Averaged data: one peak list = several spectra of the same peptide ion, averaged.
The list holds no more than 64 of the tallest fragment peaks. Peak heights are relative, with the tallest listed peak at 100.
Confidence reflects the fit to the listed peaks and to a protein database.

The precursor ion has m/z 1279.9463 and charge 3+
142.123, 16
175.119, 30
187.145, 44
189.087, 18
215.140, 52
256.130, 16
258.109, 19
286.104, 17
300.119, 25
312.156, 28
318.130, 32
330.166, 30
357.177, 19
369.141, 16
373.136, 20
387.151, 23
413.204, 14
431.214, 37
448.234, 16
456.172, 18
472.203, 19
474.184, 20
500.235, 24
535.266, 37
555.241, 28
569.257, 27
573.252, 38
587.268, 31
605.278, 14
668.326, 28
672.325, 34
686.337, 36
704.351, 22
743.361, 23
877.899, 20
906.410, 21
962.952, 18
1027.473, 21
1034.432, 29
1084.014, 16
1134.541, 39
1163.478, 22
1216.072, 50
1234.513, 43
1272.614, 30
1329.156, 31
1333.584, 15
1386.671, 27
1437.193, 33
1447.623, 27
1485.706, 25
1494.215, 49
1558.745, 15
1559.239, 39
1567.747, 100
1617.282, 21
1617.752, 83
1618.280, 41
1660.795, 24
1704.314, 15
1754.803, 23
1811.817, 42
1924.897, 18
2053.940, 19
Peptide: ITDTSSVFNTDLLYTIELGHGLNVAEC(+57.02)MAHSAMAR (99%)
Modifications: carbamidomethylation on C27; Residues whose order the peaks leave open: I1-T2, H20-L22, C27-M28, A32-A34
Fragment ions: 175.119: y1, 187.145: a2, 189.087: int. TS, 215.140: b2, 300.119: int. TDT-H2O, 312.156: b3-H2O, 318.130: int. TDT, 330.166: b3, 413.204: b4-H2O, 431.214: b4, 448.234: y4, 500.235: b5-H2O, 535.266: y5, 587.268: b6-H2O, 605.278: b6, 672.325: y6, 686.337: b7-H2O, 704.351: b7, 743.361: y7, 877.899: y16^2+, 906.410: y17^2+, 962.952: y18^2+, 1027.473: y19^2+, 1034.432: y9, 1084.014: y20^2+, 1134.541: y21^2+, 1163.478: y10, 1216.072: y22^2+, 1234.513: y11, 1272.614: y23^2+, 1329.156: y24^2+, 1333.584: y12, 1386.671: y25^2+, 1437.193: y26^2+, 1447.623: y13, 1485.706: y27-NH3^2+, 1494.215: y27^2+, 1558.745: y28-H2O^2+, 1559.239: y28-NH3^2+, 1567.747: y28^2+, 1617.282: y29^2+, 1660.795: y30^2+, 1704.314: y31^2+, 1754.803: y16, 1811.817: y17, 1924.897: y18, 2053.940: y19

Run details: Taxon: Escherichia coli. The fragments were produced by HCD.